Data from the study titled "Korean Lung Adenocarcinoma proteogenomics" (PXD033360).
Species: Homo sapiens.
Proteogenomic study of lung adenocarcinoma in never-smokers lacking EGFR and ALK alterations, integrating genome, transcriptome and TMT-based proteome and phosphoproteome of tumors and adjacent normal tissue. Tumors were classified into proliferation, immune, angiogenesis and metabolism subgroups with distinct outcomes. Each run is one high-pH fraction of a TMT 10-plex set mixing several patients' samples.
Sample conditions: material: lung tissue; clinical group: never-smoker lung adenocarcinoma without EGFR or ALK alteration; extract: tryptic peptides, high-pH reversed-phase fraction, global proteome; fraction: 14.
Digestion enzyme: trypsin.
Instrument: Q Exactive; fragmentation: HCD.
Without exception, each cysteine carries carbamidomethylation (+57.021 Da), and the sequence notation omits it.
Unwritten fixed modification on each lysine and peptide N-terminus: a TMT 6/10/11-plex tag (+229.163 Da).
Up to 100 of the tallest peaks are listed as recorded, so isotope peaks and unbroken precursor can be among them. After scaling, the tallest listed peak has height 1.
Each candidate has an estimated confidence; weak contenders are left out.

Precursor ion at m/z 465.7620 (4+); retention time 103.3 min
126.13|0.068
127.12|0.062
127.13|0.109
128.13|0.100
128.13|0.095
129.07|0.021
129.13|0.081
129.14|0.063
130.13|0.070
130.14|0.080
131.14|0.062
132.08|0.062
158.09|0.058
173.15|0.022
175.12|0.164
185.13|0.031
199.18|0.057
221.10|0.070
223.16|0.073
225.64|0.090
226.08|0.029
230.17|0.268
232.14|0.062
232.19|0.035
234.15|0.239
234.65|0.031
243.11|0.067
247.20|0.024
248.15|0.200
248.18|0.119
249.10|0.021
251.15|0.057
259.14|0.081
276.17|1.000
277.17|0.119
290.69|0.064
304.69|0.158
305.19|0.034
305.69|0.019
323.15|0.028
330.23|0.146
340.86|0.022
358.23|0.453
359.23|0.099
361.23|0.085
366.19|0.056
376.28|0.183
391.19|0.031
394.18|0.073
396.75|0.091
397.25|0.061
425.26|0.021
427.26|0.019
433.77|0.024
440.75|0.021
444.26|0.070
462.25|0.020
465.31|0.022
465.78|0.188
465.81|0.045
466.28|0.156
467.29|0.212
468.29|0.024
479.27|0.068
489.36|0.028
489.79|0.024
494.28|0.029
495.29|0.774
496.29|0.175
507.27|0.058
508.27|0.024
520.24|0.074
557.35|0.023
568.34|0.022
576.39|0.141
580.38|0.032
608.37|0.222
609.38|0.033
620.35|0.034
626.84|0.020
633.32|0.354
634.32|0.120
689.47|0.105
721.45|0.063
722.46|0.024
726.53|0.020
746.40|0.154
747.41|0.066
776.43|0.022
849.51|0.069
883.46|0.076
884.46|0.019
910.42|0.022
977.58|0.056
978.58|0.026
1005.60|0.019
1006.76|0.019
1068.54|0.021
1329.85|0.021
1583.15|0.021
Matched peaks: tag reporter at 126.13 | tag reporter at 127.12 | tag reporter at 127.13 | tag reporter at 128.13 | tag reporter at 128.13 | internal AG at 129.07 | tag reporter at 129.13 | tag reporter at 129.14 | tag reporter at 130.13 | tag reporter at 130.14 | tag reporter at 131.14 | y1-NH3 at 158.09 | y1 at 175.12 | internal IA at 185.13 | internal HI-CO at 223.16 | tag ion at 230.17 | b2++ at 248.15 | internal HI at 251.15 | y2-NH3 at 259.14 | y2 at 276.17 | y2 isotope at 277.17 | b3++ at 304.69 | b3++ isotope at 305.19 | b3++ 2nd isotope at 305.69 | internal GQH at 323.15 | a1 at 330.23 | b1 at 358.23 | b1 isotope at 359.23 | b4++ at 361.23 | y3 at 391.19 | internal AGQH at 394.18 | b5++ at 396.75 | b5++ isotope at 397.25 | b6++ at 425.26 | b2 at 495.29 | b2 isotope at 496.29 | y4 at 520.24 | a3 at 580.38 | b3 at 608.37 | b3 isotope at 609.38 | y11++ at 626.84 | y5 at 633.32 | y5 isotope at 634.32 | b4 at 721.45 | b4 isotope at 722.46 | y6 at 746.40 | y6 isotope at 747.41 | b6 at 849.51 | y7 at 883.46 | y7 isotope at 884.46 | b7 at 977.58 | b7 isotope at 978.58 | y9 at 1068.54
Leading candidate: QHIIAGQHILEDTR
Estimated confidence: secure, 99%
Elemental formula: C78[13C]4H135N24[15N]O24
Monoisotopic mass: 1859.0216 Da
Precursor error: -1.5 ppm
Protein: Stabilin-1 (STAB1, Q9NY15)
Protein positions: 423-436
Residues the ladder does not order: none